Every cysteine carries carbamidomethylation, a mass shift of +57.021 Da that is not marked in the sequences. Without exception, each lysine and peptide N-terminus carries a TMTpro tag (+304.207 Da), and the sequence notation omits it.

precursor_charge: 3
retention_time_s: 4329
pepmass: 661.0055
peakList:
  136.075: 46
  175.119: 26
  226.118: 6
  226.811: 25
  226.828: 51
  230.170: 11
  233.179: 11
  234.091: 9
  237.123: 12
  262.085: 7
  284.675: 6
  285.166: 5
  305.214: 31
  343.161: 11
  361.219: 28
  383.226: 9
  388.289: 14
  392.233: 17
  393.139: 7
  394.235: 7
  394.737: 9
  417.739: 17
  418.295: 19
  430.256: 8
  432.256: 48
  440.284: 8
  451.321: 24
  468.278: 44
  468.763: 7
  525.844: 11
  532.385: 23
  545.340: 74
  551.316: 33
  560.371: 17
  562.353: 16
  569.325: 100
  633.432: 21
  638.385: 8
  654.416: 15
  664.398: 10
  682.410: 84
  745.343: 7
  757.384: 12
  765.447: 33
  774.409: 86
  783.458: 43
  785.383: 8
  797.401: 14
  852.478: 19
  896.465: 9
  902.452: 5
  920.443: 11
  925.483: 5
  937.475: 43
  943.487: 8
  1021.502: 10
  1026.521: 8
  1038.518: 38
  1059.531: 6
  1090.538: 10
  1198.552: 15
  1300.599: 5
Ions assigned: 569.325 b2 | 774.409 y7 | 682.410 b3 | 545.340 y5 | 432.256 y4 | 136.075 Y immonium | 468.278 b1 | 937.475 y8 | 783.458 b4 | 1038.518 y9 | 765.447 b4-H2O | 551.316 b2-H2O | 305.214 whole tag | 361.219 y3 | 175.119 y1 | 1198.552 y10 | 654.416 a3 | 920.443 y8-NH3 | 343.161 internal NDL | 1021.502 y9-NH3 | 664.398 b3-H2O | 234.091 internal TC-CO | 1026.521 b6-H2O | 943.487 b5 | 440.284 a1 | 393.139 internal YND | 262.085 internal TC | 925.483 b5-H2O
Assignment: YTLTCTYNDLASVR
ID confidence: 99%
Chemical formula: C80[13C]7H138N20[15N]2O28S; Theoretical neutral mass: 1979.9947 Da; Bonds covered: 11 of 13

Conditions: Enzyme used for proteolysis: trypsin. Instrument used: Orbitrap Fusion Lumos.